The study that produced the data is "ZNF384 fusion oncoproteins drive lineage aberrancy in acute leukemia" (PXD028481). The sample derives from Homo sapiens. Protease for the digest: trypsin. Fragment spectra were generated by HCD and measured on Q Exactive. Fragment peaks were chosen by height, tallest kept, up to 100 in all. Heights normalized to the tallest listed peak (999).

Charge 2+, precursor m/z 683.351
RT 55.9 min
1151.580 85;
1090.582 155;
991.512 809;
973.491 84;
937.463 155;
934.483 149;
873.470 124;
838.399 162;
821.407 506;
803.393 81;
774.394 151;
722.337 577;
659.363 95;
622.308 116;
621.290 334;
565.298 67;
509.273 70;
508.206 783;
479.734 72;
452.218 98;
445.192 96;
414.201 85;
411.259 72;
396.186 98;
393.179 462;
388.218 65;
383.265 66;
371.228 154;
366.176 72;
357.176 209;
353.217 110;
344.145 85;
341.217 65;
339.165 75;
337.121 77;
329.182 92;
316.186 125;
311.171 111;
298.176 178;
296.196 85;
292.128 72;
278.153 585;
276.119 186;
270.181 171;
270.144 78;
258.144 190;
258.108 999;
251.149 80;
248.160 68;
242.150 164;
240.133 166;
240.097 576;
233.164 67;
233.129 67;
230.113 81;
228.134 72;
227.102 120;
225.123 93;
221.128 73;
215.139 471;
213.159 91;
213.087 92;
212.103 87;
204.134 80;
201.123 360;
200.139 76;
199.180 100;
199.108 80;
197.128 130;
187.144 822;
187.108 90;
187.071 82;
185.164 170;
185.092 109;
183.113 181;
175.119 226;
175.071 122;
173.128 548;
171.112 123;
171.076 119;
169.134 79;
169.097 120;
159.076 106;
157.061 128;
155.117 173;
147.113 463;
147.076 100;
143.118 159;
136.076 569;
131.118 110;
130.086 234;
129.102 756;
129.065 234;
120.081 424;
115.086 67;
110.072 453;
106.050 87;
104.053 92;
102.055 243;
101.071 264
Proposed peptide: SSTVGLVTLN(deam)DMK
Certainty: almost certain
Elemental formula: C57H100N14O22S | Theoretical neutral mass: 1364.6857 Da | Cleavages seen: 11 of 12 | Residues the ladder does not order: none
Labelled peaks:
258.108  b3-H2O
991.512  y9
508.206  y4
129.102  y1-H2O
278.153  y2
722.337  y6
821.407  y7
147.113  y1
393.179  y3
621.290  y5
130.086  y1-NH3
357.176  b4-H2O
258.144  int(TVG)
276.119  b3
270.181  int(VGL)
240.133  int(TVG-H2O)
1090.582  y10
371.228  int(TVGL)
934.483  y8
157.061  b2-H2O
175.071  b2
147.076  a2
445.192  int(TLN(deam)D)
104.053  imm. M
344.145  int(LN(deam)D)
414.201  b5-H2O
803.393  y7-H2O